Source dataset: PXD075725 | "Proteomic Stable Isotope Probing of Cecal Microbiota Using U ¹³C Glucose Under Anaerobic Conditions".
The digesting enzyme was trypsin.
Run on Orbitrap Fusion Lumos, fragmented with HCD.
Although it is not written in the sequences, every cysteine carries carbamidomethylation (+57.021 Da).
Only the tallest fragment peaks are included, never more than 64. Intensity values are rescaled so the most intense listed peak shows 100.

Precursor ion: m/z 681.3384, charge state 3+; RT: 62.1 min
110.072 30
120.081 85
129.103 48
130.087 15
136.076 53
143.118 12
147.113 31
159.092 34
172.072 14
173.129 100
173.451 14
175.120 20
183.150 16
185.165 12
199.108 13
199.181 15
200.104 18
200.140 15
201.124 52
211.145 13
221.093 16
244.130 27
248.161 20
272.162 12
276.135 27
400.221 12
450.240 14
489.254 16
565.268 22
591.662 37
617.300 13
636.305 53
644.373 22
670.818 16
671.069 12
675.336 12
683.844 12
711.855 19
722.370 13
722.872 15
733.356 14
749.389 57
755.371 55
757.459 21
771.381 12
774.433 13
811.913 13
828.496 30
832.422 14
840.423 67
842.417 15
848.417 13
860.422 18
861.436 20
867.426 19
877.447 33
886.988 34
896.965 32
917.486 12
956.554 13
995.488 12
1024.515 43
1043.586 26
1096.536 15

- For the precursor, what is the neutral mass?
  Computed: 2040.993 Da. Method: (m/z − 1.00728) × 3.

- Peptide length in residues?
  A total of 18 residues.

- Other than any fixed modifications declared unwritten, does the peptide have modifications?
  No, nothing to report.

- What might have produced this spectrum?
  TIGQFQNTQFQLADMATK
Confidence: very strong

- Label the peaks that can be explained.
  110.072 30 ?
120.081 85 imm F
129.103 48 y1-H2O+
130.087 15 y1-NH3+
136.076 53 ?
143.118 12 ?
147.113 31 y1+
159.092 34 ?
172.072 14 ?
173.129 100 ?
173.451 14 ?
175.120 20 ?
183.150 16 ?
185.165 12 ?
199.108 13 ?
199.181 15 ?
200.104 18 ?
200.140 15 ?
201.124 52 ?
211.145 13 ?
221.093 16 ?
244.130 27 ?
248.161 20 y2+
272.162 12 b3+
276.135 27 ?
400.221 12 b4+
450.240 14 y4+
489.254 16 ?
565.268 22 y5+
591.662 37 ?
617.300 13 ?
636.305 53 y6+
644.373 22 ?
670.818 16 ?
671.069 12 ?
675.336 12 ?
683.844 12 ?
711.855 19 ?
722.370 13 ?
722.872 15 ?
733.356 14 ?
749.389 57 y7+
755.371 55 ?
757.459 21 ?
771.381 12 b7-H2O+
774.433 13 ?
811.913 13 ?
828.496 30 ?
832.422 14 ?
840.423 67 ?
842.417 15 ?
848.417 13 ?
860.422 18 y8-NH3+
861.436 20 ?
867.426 19 ?
877.447 33 y8+
886.988 34 ?
896.965 32 ?
917.486 12 ?
956.554 13 ?
995.488 12 ?
1024.515 43 y9+
1043.586 26 ?
1096.536 15 ?

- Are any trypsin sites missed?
  Missed sites: 0.

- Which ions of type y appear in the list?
  y1, y2, y4, y5, y6, y7, y8 and y9.